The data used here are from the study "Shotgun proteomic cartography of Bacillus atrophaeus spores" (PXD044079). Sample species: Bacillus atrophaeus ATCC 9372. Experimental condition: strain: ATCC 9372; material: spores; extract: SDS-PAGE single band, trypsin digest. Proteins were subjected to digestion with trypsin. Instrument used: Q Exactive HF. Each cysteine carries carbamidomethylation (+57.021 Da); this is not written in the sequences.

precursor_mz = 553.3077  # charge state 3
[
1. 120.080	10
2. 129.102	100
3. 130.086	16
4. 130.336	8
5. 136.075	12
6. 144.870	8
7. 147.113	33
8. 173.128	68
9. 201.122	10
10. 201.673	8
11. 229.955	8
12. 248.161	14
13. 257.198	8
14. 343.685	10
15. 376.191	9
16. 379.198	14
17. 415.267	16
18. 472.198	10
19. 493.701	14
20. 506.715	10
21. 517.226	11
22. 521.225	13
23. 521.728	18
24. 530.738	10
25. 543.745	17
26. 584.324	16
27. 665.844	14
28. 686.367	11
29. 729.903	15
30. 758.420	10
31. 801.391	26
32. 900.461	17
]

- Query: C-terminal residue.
  Residue: lysine (K).

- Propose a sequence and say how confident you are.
  SLKKGPFVDGHLMTK - 99%

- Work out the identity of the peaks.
  y1-H2O+ 129.10; a2+ 173.13; y1+ 147.11; y7+ 801.39; y8+ 900.46; y1-NH3+ 130.09; y2+ 248.16; y3+ 379.20; y6+ 686.37; y6++ 343.69; imm F 120.08; b2+ 201.12; internal KK 257.20

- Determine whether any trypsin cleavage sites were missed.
  2 missed: after K3 and K4.